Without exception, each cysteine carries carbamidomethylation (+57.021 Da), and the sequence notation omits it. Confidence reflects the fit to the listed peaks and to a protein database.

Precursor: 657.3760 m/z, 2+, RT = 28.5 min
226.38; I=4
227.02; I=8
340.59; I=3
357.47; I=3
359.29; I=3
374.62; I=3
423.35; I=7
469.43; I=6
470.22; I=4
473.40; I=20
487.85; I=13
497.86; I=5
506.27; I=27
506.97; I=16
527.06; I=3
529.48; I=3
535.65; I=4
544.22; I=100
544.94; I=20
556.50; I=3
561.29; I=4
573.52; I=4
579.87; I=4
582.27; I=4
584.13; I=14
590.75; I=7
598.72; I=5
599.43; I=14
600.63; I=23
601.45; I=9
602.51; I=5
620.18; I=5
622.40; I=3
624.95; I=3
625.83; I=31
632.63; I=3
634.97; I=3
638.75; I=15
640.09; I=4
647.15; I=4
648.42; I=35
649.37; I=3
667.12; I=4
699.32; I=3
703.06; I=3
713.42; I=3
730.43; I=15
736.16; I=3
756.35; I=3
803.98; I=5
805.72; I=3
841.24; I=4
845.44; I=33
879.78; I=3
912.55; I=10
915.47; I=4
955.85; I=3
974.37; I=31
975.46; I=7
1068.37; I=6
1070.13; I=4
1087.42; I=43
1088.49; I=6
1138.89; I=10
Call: LIIEDEKNLAR
Match probability: 99%
PTMs: none; Calculated monoisotopic mass: 1312.7351 Da; Error: +1.8 ppm; Intensity explained: 54%; Bond coverage: 8 of 10; Source protein: DNA-binding response OmpR family regulator (C8U37_10722, A0A2T5ILF3); Position in protein: 10-20; Order not shown by the fragments: E6-K7, A10-R11
Explained peaks:
544.22	y9²⁺
1087.42	y9
648.42	p-H2O²⁺
845.44	y7
974.37	y8
600.63	y10²⁺
473.40	y4
730.43	y6
584.13	b5
487.85	y8²⁺
227.02	b2
975.46	y8 M+1
1068.37	b9
1088.49	y9 M+1
841.24	b7
359.29	y3

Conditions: The biological material was derived from Trichococcus patagoniensis. Experimental condition: strain: DSM 18806T; material: cells; treatment: growth at 0 °C; extract: French press lysate, in-gel tryptic digest; fraction: gel slice d. Cleavage enzyme: trypsin. Instrument used: LTQ Orbitrap. Fragmentation used: CID. MS2 resolution: low (0.5 m/z tolerance).